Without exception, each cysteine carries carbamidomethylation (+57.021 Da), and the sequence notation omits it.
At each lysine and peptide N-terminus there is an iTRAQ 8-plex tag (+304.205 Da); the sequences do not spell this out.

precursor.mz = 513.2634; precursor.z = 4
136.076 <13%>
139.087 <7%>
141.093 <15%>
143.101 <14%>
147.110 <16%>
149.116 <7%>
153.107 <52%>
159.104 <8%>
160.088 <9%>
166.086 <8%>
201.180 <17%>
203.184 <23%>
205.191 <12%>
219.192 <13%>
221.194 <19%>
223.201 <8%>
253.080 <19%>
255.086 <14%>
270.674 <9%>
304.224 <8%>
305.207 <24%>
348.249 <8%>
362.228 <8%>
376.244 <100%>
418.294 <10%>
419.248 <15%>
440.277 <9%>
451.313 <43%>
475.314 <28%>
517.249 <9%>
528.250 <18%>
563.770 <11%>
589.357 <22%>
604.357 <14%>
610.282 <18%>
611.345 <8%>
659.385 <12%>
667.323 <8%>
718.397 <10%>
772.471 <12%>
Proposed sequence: AVNELGEALAECK and a calcium ion in place of two protons (+37.947 Da), position not fixed by the fragments - very likely, 90%
Observed mass: 2049.024 Da
Assigned peaks:
348.249  a1
376.244  b1
451.313  y1
475.314  b2
517.249  y6^2+
589.357  b3
610.282  y8^2+
611.345  y2
718.397  b4

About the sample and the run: Source organism: Sus scrofa domesticus. Sample details: run type: fraction series; strain: Duroc x Landrace x Large White crossbred; material: longissimus dorsi skeletal muscle; multiplexed diets: control (1.31% lysine), lysine deficiency (0.83% lysine), lysine rescue, pooled reference; fraction: 10. Protease for the digest: trypsin. Tandem mass spectra were obtained on Orbitrap Fusion by means of HCD fragmentation.